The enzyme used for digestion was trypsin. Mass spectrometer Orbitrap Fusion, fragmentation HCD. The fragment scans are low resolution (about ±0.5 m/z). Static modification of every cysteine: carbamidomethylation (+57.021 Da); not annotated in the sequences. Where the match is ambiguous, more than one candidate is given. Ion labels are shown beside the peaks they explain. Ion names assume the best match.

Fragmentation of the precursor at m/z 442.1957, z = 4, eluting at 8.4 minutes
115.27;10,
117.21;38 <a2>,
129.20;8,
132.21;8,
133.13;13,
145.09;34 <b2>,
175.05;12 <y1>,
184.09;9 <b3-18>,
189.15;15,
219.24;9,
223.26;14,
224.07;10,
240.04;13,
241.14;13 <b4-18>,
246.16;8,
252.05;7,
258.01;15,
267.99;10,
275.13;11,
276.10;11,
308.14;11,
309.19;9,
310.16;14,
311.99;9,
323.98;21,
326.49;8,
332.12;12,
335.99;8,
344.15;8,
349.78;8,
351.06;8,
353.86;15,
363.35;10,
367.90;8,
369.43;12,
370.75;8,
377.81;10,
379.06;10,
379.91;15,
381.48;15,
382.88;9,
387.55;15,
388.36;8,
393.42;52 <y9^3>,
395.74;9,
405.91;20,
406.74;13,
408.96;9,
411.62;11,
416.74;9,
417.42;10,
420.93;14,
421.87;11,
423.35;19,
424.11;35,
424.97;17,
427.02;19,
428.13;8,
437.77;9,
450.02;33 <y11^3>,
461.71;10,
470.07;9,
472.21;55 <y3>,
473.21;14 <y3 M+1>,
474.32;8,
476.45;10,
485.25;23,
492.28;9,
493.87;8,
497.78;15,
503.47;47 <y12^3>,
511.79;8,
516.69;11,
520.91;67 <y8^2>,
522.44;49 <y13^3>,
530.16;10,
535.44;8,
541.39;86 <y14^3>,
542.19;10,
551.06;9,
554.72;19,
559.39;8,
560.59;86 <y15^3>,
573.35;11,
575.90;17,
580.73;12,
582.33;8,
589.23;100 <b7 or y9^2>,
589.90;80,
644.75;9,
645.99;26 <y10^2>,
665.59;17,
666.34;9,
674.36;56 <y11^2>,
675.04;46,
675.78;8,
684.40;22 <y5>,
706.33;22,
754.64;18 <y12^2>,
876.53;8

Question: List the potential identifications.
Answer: SGGGCGIHAERPDHCR, probability 99%

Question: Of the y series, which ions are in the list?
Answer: y1, y3, y5, y8, y9, y10, y11, y12, y13, y14 and y15.

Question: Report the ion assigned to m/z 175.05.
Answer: For m/z 175.05, the assignment is y1: the last residue (R), charge 1+.